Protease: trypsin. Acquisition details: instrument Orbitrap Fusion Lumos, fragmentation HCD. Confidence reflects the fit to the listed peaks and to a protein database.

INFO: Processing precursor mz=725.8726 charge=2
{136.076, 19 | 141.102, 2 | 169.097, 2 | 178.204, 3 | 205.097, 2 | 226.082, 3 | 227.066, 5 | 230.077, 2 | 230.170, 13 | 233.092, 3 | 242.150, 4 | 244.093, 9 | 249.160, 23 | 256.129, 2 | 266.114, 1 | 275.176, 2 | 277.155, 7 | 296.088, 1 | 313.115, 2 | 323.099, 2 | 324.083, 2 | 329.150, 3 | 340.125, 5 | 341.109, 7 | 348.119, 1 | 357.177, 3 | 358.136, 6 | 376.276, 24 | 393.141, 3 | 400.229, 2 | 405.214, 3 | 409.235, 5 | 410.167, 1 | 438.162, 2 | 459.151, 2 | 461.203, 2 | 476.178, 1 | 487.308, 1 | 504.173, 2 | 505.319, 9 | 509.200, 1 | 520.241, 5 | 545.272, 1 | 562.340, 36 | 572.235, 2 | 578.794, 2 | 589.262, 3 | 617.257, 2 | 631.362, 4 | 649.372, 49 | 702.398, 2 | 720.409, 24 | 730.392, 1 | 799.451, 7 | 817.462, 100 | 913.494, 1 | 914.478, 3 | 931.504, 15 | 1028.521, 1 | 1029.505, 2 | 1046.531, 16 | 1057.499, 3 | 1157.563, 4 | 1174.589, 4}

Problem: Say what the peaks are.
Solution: y1+ 376.276; y2+ 505.319; y3+ 562.340; y4+ 649.372; y5+ 720.409; y6+ 817.462; y6++ 409.235; y7+ 931.504; y8+ 1046.531; y9+ 1174.589; b2+ 277.155; b3+ 405.214; b4+ 520.241; y2-H2O+ 487.308; y4-H2O+ 631.362; y5-H2O+ 702.398; y6-H2O+ 799.451; y6-H2O++ 400.229; y7-H2O+ 913.494; y7-NH3+ 914.478; y8-H2O+ 1028.521; y8-NH3+ 1029.505; y9-NH3+ 1157.563; y9-H2O++ 578.794; b5-NH3+ 617.257; a2+ 249.160; int. PA-CO 141.102; int. PA 169.097; int. DN 230.077; int. LQ 242.150; int. QD 244.093; int. PAS 256.129; int. LQD 357.177; int. QDN 358.136; Imm-Y 136.076; whole tag 230.170

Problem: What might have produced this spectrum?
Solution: YLQDNPASGEK(+229.16)
Conf.: 99%